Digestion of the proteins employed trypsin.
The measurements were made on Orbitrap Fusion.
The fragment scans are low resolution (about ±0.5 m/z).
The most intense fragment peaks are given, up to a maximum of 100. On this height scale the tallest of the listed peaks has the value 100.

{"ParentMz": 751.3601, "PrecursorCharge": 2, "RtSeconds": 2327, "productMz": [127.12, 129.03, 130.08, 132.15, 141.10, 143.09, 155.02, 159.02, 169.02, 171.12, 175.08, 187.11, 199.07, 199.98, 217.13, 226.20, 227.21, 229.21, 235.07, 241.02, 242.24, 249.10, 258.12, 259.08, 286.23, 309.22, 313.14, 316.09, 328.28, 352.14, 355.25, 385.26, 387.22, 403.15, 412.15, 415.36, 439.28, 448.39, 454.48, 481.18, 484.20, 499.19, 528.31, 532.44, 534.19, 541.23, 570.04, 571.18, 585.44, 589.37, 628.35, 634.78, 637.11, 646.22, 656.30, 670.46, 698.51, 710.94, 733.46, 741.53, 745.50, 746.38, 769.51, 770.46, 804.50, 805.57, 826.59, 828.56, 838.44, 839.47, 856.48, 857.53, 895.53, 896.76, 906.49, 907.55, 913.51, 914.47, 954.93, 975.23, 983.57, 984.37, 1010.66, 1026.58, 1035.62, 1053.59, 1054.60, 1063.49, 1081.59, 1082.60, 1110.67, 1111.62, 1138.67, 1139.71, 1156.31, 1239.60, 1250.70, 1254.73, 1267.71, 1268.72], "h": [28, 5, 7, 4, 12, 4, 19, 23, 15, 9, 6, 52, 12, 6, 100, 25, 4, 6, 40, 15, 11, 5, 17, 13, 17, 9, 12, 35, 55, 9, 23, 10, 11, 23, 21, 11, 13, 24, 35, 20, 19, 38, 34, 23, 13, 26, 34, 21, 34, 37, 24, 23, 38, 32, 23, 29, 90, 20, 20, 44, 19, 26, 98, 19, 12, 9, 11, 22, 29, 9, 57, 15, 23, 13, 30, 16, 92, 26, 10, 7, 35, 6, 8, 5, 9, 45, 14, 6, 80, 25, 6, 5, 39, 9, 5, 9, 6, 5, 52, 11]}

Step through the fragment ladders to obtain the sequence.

Precursor (2+) at m/z 751.3601: neutral mass 1500.706 Da.

y fragments, read from the C-terminus, starting with one water and one proton (19.018):
y2 235.07: +216.05 = maybe D + T, or E + S; order not shown
y ion 589.37: +354.30 = an unread stretch
y ion 646.22: +56.85 = G
y ion 733.46: +87.24 = S
y ion 804.50: +71.04 = A
Last y ion to MH+: 697.21 = an unread stretch

b series, reading in from the N-terminus, initial value a proton (1.007):
b2 286.23: +285.22 = maybe E + R, or V + W; order not shown
b3 415.36: +129.13 = E
b4 528.31: +112.95 = L/I
b5 585.44: +57.13 = G
b6 698.51: +113.07 = L/I
b7 769.51: +71.00 = A
b8 856.48: +86.97 = S
b9 913.51: +57.03 = G
b10 1010.66: +97.15 = P
b11 1081.59: +70.93 = A
b12 1138.67: +57.08 = G
b13 1267.71: +129.04 = E
From the last b ion to the whole peptide (MH+, less water): 215.99 = maybe D + T, or E + S; order not shown

Sequence with mass gaps: {285.22}ELGLASGPAGE{216.05}. L is written for L/I.

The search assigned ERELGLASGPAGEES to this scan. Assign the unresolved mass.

285.22 = ER (calculated 285.144)
216.05 = ES (calculated 216.075)
The peptide's calculated mass is 1500.706 Da.

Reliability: confident, 99%
Fragment matches:
217.13 y2-18
235.07 y2
258.12 a2
286.23 b2
387.22 a3
403.15 y4-18
415.36 b3
528.31 b4
570.04 b12^2
585.44 b5
589.37 y6
628.35 y7-18
646.22 y7
670.46 a6
698.51 b6
733.46 y8
769.51 b7
770.46 b7+i
804.50 y9
828.56 a8
838.44 b8-18
856.48 b8
857.53 b8+i
895.53 b9-18
913.51 b9
914.47 b9+i
1010.66 b10
1063.49 b11-18
1081.59 b11
1082.60 b11+i
1110.67 a12
1138.67 b12
1139.71 b12+i
1250.70 b13-17
1267.71 b13
1268.72 b13+i